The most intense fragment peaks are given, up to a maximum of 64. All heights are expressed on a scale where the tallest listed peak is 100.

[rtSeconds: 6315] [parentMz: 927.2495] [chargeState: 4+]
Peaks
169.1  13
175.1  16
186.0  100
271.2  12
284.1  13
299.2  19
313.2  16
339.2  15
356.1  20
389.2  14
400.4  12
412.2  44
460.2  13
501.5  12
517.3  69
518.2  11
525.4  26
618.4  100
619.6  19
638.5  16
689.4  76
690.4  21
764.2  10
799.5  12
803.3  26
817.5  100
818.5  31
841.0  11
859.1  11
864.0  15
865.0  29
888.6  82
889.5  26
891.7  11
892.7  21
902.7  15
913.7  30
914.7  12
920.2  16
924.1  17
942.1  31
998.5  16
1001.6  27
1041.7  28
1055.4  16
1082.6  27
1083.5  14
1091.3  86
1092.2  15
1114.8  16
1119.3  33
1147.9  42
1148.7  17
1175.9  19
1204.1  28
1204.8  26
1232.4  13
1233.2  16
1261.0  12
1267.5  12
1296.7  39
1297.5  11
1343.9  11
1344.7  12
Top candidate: ANIGPGDEIIVSTIEHHANIVPWQLLAQATGATIR
Certainty: confident, 99%
Modified residues: none; Elemental formula: C165H265N47O50; Error: +1.4 ppm; Explained intensity: 59%; Bond coverage: 16 of 34; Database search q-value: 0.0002; Neutral mass: 3704.969 Da; Stretches of unproven order: A1-N2, P5-H17, A18-I20, P22-Q24, T33-I34
Fragment assignments:
mz,ion
169.1,b2-NH3
175.1,y1
186.0,b2
271.2,a3 or y2-NH3
299.2,b3
339.2,b4-NH3
356.1,b4
389.2,y3
460.2,y4
501.5,y10^2
517.3,y5
518.2,y5 13C
618.4,y6
619.6,y6 13C
689.4,y7
690.4,y7 13C
799.5,y8-H2O
817.5,y8
818.5,y8 13C
888.6,y9
889.5,y9 13C
892.7,b17^2
1001.6,y10
1041.7,b20^2
1091.3,b21^2
1114.8,y11
1296.7,b24^2

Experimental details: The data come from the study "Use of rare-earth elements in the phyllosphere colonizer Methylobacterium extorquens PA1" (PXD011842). Species: Methylorubrum extorquens PA1. The sample: strain: PA1; material: bacterial cells. The peptides result from digestion with trypsin. The instrument in this experiment was Orbitrap Fusion; ions were fragmented by HCD. Fragments were measured at unit resolution, so match them within 0.5 m/z.